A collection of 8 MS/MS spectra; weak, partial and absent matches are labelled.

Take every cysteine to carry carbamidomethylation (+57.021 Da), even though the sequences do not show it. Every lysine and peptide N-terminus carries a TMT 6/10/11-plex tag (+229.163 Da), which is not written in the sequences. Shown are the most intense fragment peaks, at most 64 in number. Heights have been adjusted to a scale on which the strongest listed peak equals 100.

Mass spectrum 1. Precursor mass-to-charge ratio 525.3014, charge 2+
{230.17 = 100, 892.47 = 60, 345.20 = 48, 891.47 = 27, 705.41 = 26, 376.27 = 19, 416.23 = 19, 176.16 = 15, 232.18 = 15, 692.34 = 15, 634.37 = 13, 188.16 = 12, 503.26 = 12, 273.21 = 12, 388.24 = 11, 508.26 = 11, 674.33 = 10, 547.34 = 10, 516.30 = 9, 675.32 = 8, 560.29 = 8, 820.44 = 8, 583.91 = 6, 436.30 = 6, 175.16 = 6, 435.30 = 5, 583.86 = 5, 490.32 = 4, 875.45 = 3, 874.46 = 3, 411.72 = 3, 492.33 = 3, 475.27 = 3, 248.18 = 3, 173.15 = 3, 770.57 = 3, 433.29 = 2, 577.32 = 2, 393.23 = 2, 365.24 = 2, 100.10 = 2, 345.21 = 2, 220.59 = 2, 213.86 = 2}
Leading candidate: SDAGGGK [low, 55%]; alternatively DSAGGGK [very low, 25%]; alternatively GDGTGGK [very low, 5%]
Assigned peaks, assuming the first: 376.27: y1+, 490.32: y3+, 547.34: y4+, 503.26: b3+, 560.29: b4+, 674.33: b6+, 475.27: a3+, 516.30: parent-H2O++, 230.17: intact tag

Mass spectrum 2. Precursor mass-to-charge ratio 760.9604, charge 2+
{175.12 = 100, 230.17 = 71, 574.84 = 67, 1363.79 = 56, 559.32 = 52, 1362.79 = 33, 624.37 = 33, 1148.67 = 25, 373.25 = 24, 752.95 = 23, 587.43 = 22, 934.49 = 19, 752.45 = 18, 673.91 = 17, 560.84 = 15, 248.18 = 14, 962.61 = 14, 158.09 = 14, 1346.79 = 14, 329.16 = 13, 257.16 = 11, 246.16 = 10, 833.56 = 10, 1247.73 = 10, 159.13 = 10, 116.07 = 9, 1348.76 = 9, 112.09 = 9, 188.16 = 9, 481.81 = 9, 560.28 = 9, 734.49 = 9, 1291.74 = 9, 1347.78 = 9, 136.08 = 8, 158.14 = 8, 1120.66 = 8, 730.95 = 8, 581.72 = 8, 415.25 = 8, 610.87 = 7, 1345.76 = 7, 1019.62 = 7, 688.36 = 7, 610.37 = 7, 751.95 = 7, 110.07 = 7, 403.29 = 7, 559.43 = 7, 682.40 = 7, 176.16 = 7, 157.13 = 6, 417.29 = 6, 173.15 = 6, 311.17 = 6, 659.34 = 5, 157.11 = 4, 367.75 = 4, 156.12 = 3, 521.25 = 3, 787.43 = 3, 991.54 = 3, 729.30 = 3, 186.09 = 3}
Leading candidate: KFVEGEVVR [high, 99%]
Mods: only the fixed ones
Calculated mass: 1519.9128 Da
From protein: Delta(14)-sterol reductase LBR (Lbr, Q3U9G9)
Assigned peaks: 175.12: y1+, 373.25: y3+, 559.32: y5+, 688.36: y6+, 787.43: y7+, 934.49: y8+, 587.43: b1+, 734.49: b2+, 833.56: b3+, 962.61: b4+, 481.81: b4++, 1019.62: b5+, 1148.67: b6+, 574.84: b6++, 1247.73: b7+, 624.37: b7++, 1346.79: b8+, 673.91: b8++, 157.11: y1-H2O+, 158.09: y1-NH3+, 257.16: y2-NH3+, 559.43: a1+, 751.95: parent-H2O++, 752.45: parent-NH3++, 112.09: R-NH3 immonium, 230.17: intact tag, 752.95: parent-NH3++ 13C

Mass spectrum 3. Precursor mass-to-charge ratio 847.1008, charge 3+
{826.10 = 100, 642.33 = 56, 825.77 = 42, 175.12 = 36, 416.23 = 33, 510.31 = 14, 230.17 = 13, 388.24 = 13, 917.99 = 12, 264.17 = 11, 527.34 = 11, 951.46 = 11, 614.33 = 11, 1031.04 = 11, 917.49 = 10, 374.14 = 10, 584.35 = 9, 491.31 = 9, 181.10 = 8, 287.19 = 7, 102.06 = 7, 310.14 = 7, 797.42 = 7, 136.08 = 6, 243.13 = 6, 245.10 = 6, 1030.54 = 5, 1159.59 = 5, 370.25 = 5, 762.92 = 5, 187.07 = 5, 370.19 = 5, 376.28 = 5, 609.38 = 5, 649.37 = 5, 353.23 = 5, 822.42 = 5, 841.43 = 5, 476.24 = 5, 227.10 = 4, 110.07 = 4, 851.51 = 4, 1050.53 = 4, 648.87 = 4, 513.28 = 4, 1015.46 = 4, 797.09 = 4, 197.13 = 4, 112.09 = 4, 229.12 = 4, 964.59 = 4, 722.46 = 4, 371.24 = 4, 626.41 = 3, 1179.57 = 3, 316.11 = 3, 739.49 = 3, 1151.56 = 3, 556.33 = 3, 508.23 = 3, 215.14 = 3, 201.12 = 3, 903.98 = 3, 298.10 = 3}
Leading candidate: GEPEPM[+15.9949]EVEEGELEIVPVRR [high, 99%]
Mods: oxidation on M6
Calculated mass: 2538.2839 Da
From protein: Nuclear cap-binding protein subunit 3 (Ncbp3, Q8BZR9)
Assigned peaks: 175.12: y1+, 527.34: y4+, 264.17: y4++, 626.41: y5+, 739.49: y6+, 370.25: y6++, 491.31: y8++, 584.35: y10++, 648.87: y11++, 762.92: y13++, 287.19: b1+, 416.23: b2+, 513.28: b3+, 642.33: b4+, 1015.46: b7+, 510.31: y4-NH3+, 609.38: y5-NH3+, 722.46: y6-NH3+, 851.51: y7-NH3+, 964.59: y8-NH3+, 822.42: b6-CH4SO+, 951.46: b7-CH4SO+, 1050.53: b8-CH4SO+, 1179.57: b9-CH4SO+, 388.24: a2+, 614.33: a4+, 825.77: parent-CH4SO+++, 841.43: parent-NH3+++, 187.07: internal EG, 197.13: internal VP, 201.12: internal EV-CO, 215.14: internal EL-CO, 227.10: internal EP, 229.12: internal EV, 243.13: internal EL, 245.10: internal PM[+15.9949], 298.10: internal EEG-H2O, 316.11: internal EEG, 353.23: internal PVR, 374.14: internal EPM[+15.9949], 102.06: E immonium, 112.09: R-NH3 immonium, 230.17: intact tag, 649.37: y11++ 13C, 826.10: parent-CH4SO+++ 13C

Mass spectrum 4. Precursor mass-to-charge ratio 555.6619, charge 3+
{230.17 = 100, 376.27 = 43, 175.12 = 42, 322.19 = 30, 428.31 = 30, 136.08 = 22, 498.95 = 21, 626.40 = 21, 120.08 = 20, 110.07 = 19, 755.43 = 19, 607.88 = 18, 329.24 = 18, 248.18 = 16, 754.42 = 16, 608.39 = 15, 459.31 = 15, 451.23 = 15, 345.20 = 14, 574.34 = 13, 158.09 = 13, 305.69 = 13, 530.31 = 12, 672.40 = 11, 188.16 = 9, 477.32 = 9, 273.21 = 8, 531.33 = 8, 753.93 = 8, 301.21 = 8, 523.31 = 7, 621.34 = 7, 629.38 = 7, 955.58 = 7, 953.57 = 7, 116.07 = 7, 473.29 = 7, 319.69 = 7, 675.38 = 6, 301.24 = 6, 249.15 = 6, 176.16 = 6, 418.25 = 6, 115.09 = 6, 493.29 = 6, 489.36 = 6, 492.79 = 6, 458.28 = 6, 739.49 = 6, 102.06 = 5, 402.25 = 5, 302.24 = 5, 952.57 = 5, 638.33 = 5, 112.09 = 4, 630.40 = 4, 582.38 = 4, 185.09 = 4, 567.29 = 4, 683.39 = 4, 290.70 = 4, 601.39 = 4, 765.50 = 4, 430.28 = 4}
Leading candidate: ATAGVLKDEFR [high, 99%]
Mods: only the fixed ones
Calculated mass: 1663.9663 Da
From protein: Biorientation of chromosomes in cell division protein 1-like 1 (Bod1l, E9Q6J5)
Assigned peaks: 175.12: y1+, 322.19: y2+, 451.23: y3+, 301.21: b1+, 402.25: b2+, 473.29: b3+, 530.31: b4+, 629.38: b5+, 607.88: b8++, 672.40: b9++, 158.09: y1-NH3+, 273.21: a1+, 601.39: a5+, 102.06: E immonium, 112.09: R-NH3 immonium, 120.08: F immonium, 230.17: intact tag

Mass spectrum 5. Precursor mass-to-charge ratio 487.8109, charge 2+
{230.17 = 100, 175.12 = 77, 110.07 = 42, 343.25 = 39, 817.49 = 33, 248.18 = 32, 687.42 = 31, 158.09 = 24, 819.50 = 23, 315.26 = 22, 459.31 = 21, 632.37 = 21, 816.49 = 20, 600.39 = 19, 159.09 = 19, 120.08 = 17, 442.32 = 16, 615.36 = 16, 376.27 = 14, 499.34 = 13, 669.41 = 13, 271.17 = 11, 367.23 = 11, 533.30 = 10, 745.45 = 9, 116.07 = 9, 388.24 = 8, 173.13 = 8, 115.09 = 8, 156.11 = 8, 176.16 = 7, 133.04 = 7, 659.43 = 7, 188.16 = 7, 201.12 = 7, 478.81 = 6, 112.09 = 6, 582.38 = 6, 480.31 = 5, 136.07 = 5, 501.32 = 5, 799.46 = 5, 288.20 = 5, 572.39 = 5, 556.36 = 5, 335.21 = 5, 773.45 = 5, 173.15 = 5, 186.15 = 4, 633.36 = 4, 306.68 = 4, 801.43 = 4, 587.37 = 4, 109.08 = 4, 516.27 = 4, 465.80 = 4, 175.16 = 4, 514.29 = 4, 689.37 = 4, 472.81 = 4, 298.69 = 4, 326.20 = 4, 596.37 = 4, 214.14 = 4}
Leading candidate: LVGTSLR [high, 98%]
Mods: only the fixed ones
Calculated mass: 973.6123 Da
From protein: SH3 domain-binding protein 1 (Sh3bp1, P55194)
Assigned peaks: 175.12: y1+, 288.20: y2+, 533.30: y5+, 632.37: y6+, 343.25: b1+, 442.32: b2+, 499.34: b3+, 600.39: b4+, 687.42: b5+, 158.09: y1-NH3+, 271.17: y2-NH3+, 516.27: y5-NH3+, 582.38: b4-H2O+, 669.41: b5-H2O+, 315.26: a1+, 572.39: a4+, 659.43: a5+, 478.81: parent-H2O++, 112.09: R-NH3 immonium, 230.17: intact tag

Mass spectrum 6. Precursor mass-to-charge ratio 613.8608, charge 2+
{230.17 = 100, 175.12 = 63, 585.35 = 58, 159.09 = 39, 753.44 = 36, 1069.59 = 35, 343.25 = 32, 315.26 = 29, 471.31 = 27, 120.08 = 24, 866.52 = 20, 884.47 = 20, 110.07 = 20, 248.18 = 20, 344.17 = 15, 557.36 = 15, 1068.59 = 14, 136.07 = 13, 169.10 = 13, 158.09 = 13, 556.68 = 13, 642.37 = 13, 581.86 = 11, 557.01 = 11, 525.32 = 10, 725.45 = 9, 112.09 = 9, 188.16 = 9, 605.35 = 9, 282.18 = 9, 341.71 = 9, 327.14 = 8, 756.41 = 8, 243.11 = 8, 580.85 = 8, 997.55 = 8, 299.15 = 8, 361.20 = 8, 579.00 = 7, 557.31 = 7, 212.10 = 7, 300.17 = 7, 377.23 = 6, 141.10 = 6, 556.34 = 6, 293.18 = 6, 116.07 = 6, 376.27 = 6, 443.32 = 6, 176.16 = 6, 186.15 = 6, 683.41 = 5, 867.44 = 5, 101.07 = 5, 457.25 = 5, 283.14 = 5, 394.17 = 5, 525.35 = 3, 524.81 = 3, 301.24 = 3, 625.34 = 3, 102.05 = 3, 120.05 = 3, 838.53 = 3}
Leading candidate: IQNPALWR [high, 99%]
Mods: only the fixed ones
Calculated mass: 1225.7134 Da
From protein: Protein mono-ADP-ribosyltransferase PARP14 (Parp14, Q2EMV9)
Assigned peaks: 175.12: y1+, 361.20: y2+, 642.37: y5+, 756.41: y6+, 884.47: y7+, 343.25: b1+, 471.31: b2+, 585.35: b3+, 753.44: b5+, 866.52: b6+, 158.09: y1-NH3+, 344.17: y2-NH3+, 457.25: y3-NH3+, 625.34: y5-NH3+, 867.44: y7-NH3+, 315.26: a1+, 443.32: a2+, 557.36: a3+, 725.45: a5+, 838.53: a6+, 605.35: parent-NH3++, 141.10: internal PA-CO, 169.10: internal PA, 212.10: internal NP, 243.11: internal QN, 282.18: internal PAL, 283.14: internal NPA, 300.17: internal LW, 101.07: Q immonium, 112.09: R-NH3 immonium, 159.09: W immonium, 230.17: intact tag

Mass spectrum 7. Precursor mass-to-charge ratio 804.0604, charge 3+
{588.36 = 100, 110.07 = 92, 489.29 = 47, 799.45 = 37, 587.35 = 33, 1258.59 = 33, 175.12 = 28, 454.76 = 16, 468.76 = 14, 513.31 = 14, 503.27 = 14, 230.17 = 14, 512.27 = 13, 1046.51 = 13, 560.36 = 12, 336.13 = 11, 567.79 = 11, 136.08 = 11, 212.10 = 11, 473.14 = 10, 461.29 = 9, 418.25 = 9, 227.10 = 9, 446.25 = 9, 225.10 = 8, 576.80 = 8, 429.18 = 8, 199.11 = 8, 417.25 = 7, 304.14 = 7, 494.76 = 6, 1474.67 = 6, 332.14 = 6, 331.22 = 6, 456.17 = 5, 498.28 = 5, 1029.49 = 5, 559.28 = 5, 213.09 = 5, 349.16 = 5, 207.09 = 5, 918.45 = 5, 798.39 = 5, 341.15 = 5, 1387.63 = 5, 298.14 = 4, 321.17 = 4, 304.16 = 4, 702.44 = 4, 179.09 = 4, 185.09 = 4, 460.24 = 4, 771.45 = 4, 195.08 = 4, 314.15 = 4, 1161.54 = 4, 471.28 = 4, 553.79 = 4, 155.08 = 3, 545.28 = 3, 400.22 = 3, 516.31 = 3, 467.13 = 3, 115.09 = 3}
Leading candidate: TSAVPNHSEPDQDTDAVLER [high, 99%]
Mods: only the fixed ones
Calculated mass: 2409.1611 Da
From protein: Protein virilizer homolog (Virma, A2AIV2)
Assigned peaks: 175.12: y1+, 304.16: y2+, 417.25: y3+, 516.31: y4+, 587.35: y5+, 918.45: y8+, 1046.51: y9+, 1161.54: y10+, 1258.59: y11+, 1387.63: y12+, 1474.67: y13+, 331.22: b1+, 418.25: b2+, 489.29: b3+, 588.36: b4+, 799.45: b6+, 468.76: b7++, 512.27: b8++, 576.80: b9++, 400.22: y3-NH3+, 1029.49: y9-NH3+, 471.28: b3-H2O+, 460.24: b7-NH3++, 503.27: b8-H2O++, 567.79: b9-H2O++, 461.29: a3+, 560.36: a4+, 771.45: a6+, 185.09: internal PD-CO, 199.11: internal EP-CO, 207.09: internal HS-H2O, 212.10: internal PN, 213.09: internal PD, 225.10: internal HS, 227.10: internal EP, 341.15: internal PDQ, 349.16: internal PNH, 456.17: internal PDQD, 110.07: H immonium, 230.17: intact tag

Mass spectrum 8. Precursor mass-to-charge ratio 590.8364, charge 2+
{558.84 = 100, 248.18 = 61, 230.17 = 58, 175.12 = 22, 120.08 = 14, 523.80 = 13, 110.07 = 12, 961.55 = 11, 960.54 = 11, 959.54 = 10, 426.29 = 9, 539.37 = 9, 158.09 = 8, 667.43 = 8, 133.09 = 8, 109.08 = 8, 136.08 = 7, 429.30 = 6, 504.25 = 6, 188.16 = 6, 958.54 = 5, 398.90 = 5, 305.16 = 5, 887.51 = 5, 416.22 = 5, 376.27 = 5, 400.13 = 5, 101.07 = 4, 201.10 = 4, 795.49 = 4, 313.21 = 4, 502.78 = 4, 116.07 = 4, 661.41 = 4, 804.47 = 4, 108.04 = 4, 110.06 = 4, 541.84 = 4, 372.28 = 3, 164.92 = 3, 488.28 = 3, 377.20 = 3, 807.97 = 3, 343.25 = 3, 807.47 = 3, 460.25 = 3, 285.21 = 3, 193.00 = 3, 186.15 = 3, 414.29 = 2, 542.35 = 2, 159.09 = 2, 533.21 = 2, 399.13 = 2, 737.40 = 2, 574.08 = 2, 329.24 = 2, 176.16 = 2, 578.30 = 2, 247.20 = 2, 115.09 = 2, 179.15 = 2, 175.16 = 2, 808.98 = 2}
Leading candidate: M[+15.9949]LIQQFR [fairly high, 90%]
Mods: oxidation on M1
Calculated mass: 1179.6637 Da
From protein: E3 ubiquitin-protein transferase MAEA (Maea, Q4VC33)
Assigned peaks: 175.12: y1+, 578.30: y4+, 804.47: y6+, 377.20: b1+, 158.09: y1-NH3+, 305.16: y2-NH3+, 426.29: b2-CH4SO+, 539.37: b3-CH4SO+, 667.43: b4-CH4SO+, 795.49: b5-CH4SO+, 558.84: parent-CH4SO++, 101.07: Q immonium, 120.08: F immonium, 230.17: intact tag

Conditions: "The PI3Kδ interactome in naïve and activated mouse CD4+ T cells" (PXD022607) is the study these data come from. This one is from Mus musculus. Sample conditions: material: CD4+ T cell blasts; extract: streptavidin affinity purification; mixed: p110δ-AviTag vs control pull-down, unstimulated vs TCR-stimulated. Digest: trypsin. The measurements used Q Exactive Plus as the mass spectrometer and HCD for fragmentation.